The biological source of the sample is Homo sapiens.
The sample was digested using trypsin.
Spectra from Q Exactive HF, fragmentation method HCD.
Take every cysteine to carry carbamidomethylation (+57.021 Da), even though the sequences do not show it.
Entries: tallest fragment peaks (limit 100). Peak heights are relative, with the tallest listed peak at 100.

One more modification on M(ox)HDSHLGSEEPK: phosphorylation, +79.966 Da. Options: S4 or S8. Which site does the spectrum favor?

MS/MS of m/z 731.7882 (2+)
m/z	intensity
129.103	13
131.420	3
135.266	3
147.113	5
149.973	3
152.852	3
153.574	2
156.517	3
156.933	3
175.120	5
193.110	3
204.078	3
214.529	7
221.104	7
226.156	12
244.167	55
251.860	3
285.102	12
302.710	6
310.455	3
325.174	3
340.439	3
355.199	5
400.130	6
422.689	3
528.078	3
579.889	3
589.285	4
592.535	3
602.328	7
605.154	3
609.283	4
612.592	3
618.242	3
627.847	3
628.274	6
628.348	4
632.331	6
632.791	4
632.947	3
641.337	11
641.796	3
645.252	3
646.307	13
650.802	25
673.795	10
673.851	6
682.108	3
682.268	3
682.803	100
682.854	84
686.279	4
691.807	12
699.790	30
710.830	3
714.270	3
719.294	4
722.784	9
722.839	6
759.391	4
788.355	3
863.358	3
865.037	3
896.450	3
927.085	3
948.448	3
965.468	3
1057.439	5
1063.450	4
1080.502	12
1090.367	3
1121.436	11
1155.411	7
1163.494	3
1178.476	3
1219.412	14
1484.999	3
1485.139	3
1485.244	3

Site assignment: S4 (M(ox)HDS(ph)HLGSEEPK). Agreement with y(5) at 589.285, y(6) at 646.307 and y(7) at 759.391 is found for S4 but not for S8.

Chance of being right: 99%
Marked peaks: y(1) = 147.113, y(2) = 244.167, y(5) = 589.285, y(6) = 646.307, y(7) = 759.391, y(8) = 896.450, y(9) = 1063.450, y(10) = 1178.476, b(2) = 285.102, b(3) = 400.130, b(9) = 1090.367, b(10) = 1219.412, y(1)-H2O = 129.103, y(2)-H2O = 226.156, y(3)-H2O = 355.199, y(9)-H3PO4 = 965.468, y(10)-H3PO4 = 1080.502, y(11)-H3PO4^2+ = 609.283, b(2)-CH4SO = 221.104, b(6)-H3PO4 = 719.294, b(8)-H3PO4 = 863.358, b(10)-H3PO4 = 1121.436, b(10)-CH4SO = 1155.411, precursor-H3PO4^2+ = 682.803, precursor-CH4SO^2+ = 699.790, precursor-H2O^2+ = 722.784